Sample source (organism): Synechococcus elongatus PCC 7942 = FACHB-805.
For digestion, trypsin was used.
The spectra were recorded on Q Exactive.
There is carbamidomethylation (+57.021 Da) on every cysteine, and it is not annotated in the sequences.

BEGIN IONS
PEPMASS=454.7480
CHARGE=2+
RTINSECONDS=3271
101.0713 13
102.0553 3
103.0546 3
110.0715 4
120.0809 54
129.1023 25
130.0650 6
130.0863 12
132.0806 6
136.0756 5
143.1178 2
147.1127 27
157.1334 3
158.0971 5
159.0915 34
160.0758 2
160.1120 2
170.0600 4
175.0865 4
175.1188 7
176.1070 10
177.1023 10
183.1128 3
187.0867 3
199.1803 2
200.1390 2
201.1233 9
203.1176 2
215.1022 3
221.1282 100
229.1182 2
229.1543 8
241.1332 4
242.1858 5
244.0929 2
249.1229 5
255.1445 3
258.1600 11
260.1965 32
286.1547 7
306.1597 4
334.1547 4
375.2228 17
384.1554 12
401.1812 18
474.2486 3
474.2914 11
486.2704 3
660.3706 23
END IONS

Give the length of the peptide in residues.
The peptide is 7 residues long.

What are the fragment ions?
y1: 147.1127
y2: 260.1965
y3: 375.2228
y4: 474.2914
y5: 660.3706
b2: 249.1229
y1-H2O: 129.1023
y1-NH3: 130.0863
y2-H2O: 242.1858
a2: 221.1282
internal DL-CO: 201.1233
internal VD: 215.1022
internal DL: 229.1182
internal WV-CO: 258.1600
internal WV: 286.1547
internal FW-CO: 306.1597
internal FW: 334.1547
internal WVD: 401.1812
immonium F: 120.0809
immonium W: 159.0915

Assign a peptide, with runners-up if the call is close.
TFWVDLK
Certainty: 0.99

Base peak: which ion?
m/z 221.1282 is labelled a2, which refers to the first 2 residues (TF), charge 1+, minus CO.

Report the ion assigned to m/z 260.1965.
m/z 260.1965 is identified as y2, representing the last 2 residues (LK), charge 1+.